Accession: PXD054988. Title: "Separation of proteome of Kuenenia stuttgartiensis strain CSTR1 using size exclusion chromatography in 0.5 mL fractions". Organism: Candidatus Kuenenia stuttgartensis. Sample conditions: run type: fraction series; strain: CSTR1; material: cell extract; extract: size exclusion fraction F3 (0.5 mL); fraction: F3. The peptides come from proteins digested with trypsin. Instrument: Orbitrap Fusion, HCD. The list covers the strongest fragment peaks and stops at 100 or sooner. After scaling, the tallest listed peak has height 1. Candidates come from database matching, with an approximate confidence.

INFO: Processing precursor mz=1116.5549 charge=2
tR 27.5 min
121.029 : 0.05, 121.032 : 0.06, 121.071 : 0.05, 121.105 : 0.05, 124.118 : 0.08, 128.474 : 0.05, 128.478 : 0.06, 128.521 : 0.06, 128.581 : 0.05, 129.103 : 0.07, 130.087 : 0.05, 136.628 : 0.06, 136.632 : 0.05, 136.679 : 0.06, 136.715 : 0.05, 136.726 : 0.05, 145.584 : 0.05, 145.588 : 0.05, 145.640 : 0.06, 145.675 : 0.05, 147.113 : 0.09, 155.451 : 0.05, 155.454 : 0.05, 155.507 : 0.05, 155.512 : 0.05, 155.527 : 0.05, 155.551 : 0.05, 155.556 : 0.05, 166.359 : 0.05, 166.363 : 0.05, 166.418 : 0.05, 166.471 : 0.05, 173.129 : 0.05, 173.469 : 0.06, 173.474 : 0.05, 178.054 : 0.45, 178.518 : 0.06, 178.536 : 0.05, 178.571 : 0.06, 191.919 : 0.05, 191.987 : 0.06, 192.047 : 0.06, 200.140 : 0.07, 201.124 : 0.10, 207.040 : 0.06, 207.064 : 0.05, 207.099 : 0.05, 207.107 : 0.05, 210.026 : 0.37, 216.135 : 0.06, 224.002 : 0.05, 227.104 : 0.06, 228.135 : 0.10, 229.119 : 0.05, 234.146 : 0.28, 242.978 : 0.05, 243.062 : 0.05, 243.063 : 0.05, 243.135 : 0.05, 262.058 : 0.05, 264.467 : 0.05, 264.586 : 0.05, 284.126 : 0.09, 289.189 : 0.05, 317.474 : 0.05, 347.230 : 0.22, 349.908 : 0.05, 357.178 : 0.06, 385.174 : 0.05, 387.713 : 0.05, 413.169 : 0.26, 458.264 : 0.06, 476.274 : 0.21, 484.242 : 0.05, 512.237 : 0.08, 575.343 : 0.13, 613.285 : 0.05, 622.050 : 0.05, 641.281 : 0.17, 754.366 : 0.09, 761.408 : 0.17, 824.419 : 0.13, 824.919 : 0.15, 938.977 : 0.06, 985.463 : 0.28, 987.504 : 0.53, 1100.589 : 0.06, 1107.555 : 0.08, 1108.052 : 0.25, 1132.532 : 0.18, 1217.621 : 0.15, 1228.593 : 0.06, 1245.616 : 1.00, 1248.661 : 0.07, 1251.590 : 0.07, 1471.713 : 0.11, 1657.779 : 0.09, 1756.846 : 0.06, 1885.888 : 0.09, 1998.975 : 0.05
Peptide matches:
1) NLEIDREDFLPEGEVELSK (confidence 99%)
Elemental formula: C97H154N24O36 | Calculated mass: 2231.0958 Da | Precursor error: -0.2 ppm | Share of listed intensity explained: 59% | Bonds covered: 12 of 18 | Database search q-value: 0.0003 | Order not fixed by the main ion series: N1-L2, I4-D5, R6-D8, P11-E12, G13-E14
Fragment ions:
m/z 129.103: y1-H2O
m/z 130.087: y1-NH3
m/z 147.113: y1
m/z 173.129: LS-CO internal
m/z 200.140: a2
m/z 201.124: LS internal
m/z 216.135: y2-H2O
m/z 227.104: PE internal
m/z 228.135: b2
m/z 229.119: ID internal
m/z 234.146: y2
m/z 243.135: LE internal
m/z 284.126: PEG internal
m/z 347.230: y3
m/z 357.178: b3
m/z 413.169: PEGE internal
m/z 458.264: y4-H2O
m/z 476.274: y4
m/z 512.237: PEGEV internal
m/z 575.343: y5
m/z 641.281: PEGEVE internal
m/z 761.408: y7
m/z 824.419: y14²⁺
m/z 824.919: y14²⁺ isotope
m/z 985.463: b8
m/z 987.504: y9
m/z 1100.589: y10
m/z 1107.555: precursor-H2O²⁺
m/z 1108.052: precursor-NH3²⁺
m/z 1132.532: b9
m/z 1217.621: a10
m/z 1228.593: b10-NH3
m/z 1245.616: b10
m/z 1471.713: b12
m/z 1657.779: b14
m/z 1756.846: b15
m/z 1885.888: b16
m/z 1998.975: b17